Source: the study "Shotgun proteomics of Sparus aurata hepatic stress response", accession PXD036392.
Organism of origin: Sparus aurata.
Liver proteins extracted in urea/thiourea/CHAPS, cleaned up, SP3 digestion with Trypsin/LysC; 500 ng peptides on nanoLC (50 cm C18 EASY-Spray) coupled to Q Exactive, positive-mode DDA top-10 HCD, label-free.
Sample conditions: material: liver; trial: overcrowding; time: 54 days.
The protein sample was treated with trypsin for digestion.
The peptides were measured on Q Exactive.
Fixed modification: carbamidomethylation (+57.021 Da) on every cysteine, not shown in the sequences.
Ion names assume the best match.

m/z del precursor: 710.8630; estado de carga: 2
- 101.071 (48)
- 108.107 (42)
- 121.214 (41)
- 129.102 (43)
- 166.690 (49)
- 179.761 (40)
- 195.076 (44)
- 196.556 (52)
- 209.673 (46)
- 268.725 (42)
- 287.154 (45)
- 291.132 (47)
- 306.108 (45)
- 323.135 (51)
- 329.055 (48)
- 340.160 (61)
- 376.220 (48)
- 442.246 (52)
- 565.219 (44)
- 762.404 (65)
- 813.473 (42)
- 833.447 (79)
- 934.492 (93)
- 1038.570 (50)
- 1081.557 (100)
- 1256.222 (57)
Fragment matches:
imm(Q) 101.071
b2-NH3 195.076
b3-NH3 323.135
b3 340.160
y7 762.404
y8 833.447
y9 934.492
y10 1081.557
First choice: NPQFTATITSNAR, probable, 90%
Molecular formula: C60H97N19O21
Theoretical neutral mass: 1419.7106 Da
Precursor mass error: +0.6 ppm
Explained intensity: 39%
Bond coverage: 4 of 12
Protein: Apolipoprotein B (APOB, A0A671VIR8)
Residues: 2719-2731
Observed mass: 1419.711 Da
Stretches of unproven order: N1-Q3, T7-R13